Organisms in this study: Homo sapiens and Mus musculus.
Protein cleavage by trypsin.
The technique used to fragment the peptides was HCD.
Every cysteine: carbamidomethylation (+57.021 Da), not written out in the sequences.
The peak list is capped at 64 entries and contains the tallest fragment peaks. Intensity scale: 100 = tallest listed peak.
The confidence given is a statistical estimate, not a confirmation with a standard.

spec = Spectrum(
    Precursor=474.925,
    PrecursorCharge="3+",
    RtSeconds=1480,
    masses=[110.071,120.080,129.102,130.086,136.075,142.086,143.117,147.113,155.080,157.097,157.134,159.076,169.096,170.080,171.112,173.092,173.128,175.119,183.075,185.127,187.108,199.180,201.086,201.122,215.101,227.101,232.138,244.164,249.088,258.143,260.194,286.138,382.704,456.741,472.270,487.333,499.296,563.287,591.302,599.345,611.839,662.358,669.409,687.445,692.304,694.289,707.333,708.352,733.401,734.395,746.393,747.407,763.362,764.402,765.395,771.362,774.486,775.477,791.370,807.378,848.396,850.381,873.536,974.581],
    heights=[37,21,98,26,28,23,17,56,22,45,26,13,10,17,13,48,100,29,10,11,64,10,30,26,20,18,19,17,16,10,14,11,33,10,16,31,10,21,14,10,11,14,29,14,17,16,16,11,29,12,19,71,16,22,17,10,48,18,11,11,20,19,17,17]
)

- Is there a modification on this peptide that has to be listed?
  Yes - oxidation on M4.

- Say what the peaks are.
  - y_1+, 147.113
- y_4+, 487.333
- y_6+, 687.445
- y_7+, 774.486
- y_8+, 873.536
- y_9+, 974.581
- y_11++, 611.839
- b_2+, 201.086
- y_1-H2O+, 129.102
- y_1-NH3+, 130.086
- b_2-H2O+, 183.075
- a_2+, 173.092

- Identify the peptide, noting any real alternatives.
  AETM[Oxidation]TVSSLAIRK - secure, 99%

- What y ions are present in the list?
  y1, y4, y6, y7, y8, y9 and y11.